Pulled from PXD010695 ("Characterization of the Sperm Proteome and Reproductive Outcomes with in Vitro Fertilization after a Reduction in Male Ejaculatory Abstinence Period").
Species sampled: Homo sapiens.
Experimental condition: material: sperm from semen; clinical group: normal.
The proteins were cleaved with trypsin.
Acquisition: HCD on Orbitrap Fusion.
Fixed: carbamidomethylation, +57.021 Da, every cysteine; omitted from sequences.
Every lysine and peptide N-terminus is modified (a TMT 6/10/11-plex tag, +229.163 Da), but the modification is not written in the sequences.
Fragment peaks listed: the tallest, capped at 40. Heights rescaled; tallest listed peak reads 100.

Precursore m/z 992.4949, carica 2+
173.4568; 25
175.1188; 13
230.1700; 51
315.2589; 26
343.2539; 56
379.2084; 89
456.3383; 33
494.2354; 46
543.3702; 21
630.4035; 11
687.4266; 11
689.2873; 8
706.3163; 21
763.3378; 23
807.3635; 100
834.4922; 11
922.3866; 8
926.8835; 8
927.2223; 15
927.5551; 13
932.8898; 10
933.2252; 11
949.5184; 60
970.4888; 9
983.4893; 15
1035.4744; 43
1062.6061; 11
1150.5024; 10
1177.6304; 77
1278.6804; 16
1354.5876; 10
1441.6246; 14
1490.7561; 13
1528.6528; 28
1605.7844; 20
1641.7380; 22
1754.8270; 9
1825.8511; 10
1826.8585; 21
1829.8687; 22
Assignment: LLSSGFDIDTPDDFGR
ID confidence: firm
Elemental formula: C85[13C]4H135N20[15N]O30
Backbone bonds with an ion: 13 of 15
Protein's organism: Homo sapiens
Precursor neutral mass: 1982.975 Da
Stretches of unproven order: P11-D12, F14-G15
Labelled peaks: 807.3635: y7; 379.2084: y3; 1177.6304: b9; 949.5184: b7; 343.2539: b1; 230.1700: cleaved tag; 494.2354: y4; 1035.4744: y9; 456.3383: b2; 1528.6528: y14; 315.2589: a1; 1641.7380: y15; 706.3163: y6; 543.3702: b3; 1605.7844: b13; 1278.6804: b10; 983.4893: p-H2O++; 1441.6246: y13; 175.1188: y1; 1490.7561: b12; 1062.6061: b8; 687.4266: b5; 834.4922: b6; 630.4035: b4; 1354.5876: y12; 1150.5024: y10; 689.2873: y6-NH3; 922.3866: y8